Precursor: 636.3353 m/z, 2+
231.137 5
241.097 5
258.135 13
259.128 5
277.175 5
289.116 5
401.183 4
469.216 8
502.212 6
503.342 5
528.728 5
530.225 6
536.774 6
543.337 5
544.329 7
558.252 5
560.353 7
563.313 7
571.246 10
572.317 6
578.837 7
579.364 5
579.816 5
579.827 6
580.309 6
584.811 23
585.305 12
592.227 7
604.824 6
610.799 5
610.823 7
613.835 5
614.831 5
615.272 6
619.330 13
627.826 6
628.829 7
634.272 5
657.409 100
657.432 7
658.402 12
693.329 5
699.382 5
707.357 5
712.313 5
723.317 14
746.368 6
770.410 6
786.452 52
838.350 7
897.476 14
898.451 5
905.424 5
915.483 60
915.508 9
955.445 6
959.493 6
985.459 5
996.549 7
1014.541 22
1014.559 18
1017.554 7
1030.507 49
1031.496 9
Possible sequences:
- (cam)-AEVEEPGSLKR	more likely than not
Observed mass: 1270.656 Da
Fragment annotation: 560.353 (y5) | 657.409 (y6 +P) | 786.452 (y7 +E) | 915.483 (y8 +E) | 1014.559 (y9 +V) | 615.272 (b5) | 712.313 (b6 +P) | 897.476 (y8-H2O) | 898.451 (y8-NH3) | 996.549 (y9-H2O) | 838.350 (b8-H2O) | 627.826 (precursor-NH3²⁺)

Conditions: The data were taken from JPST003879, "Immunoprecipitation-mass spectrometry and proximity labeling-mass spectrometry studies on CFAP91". Source species: Mus musculus. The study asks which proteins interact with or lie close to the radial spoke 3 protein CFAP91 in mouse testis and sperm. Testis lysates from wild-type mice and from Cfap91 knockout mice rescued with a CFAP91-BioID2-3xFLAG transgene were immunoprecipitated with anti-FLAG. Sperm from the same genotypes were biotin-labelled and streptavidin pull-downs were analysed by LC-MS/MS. Digested with trypsin.